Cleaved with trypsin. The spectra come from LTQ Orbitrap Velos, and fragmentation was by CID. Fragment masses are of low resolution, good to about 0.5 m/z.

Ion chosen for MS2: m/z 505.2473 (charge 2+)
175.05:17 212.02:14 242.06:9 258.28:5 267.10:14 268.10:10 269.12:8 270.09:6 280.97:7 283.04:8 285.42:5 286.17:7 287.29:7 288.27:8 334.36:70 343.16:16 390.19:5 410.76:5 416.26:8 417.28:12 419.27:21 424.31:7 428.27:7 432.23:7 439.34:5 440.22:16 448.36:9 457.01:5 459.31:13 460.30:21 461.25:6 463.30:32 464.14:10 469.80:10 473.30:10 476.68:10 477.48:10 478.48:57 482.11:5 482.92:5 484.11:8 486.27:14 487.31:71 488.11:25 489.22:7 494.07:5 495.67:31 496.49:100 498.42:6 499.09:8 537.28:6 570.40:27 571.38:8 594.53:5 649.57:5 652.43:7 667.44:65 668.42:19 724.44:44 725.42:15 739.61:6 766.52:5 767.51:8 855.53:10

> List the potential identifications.
GPMGPPGPSGR (confidence 0.99)

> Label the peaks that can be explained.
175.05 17 y1+
212.02 14 ?
242.06 9 ?
258.28 5 a3+
267.10 14 ?
268.10 10 ?
269.12 8 ?
270.09 6 ?
280.97 7 ?
283.04 8 ?
285.42 5 ?
286.17 7 b3+
287.29 7 ?
288.27 8 ?
334.36 70 y7++
343.16 16 b4+
390.19 5 ?
410.76 5 ?
416.26 8 y4+
417.28 12 ?
419.27 21 ?
424.31 7 ?
428.27 7 y9++
432.23 7 ?
439.34 5 ?
440.22 16 b5+
448.36 9 ?
457.01 5 ?
459.31 13 ?
460.30 21 ?
461.25 6 ?
463.30 32 ?
464.14 10 ?
469.80 10 ?
473.30 10 y5+
476.68 10 ?
477.48 10 ?
478.48 57 ?
482.11 5 ?
482.92 5 ?
484.11 8 ?
486.27 14 ?
487.31 71 ?
488.11 25 ?
489.22 7 ?
494.07 5 ?
495.67 31 ?
496.49 100 precursor-H2O++
498.42 6 ?
499.09 8 ?
537.28 6 b6+
570.40 27 y6+
571.38 8 y6+ isotope
594.53 5 ?
649.57 5 ?
652.43 7 ?
667.44 65 y7+
668.42 19 y7+ isotope
724.44 44 y8+
725.42 15 y8+ isotope
739.61 6 ?
766.52 5 ?
767.51 8 ?
855.53 10 y9+

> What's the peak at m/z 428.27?
The peak at m/z 428.27 belongs to y9++, i.e. the last 9 residues (MGPPGPSGR), charge 2+.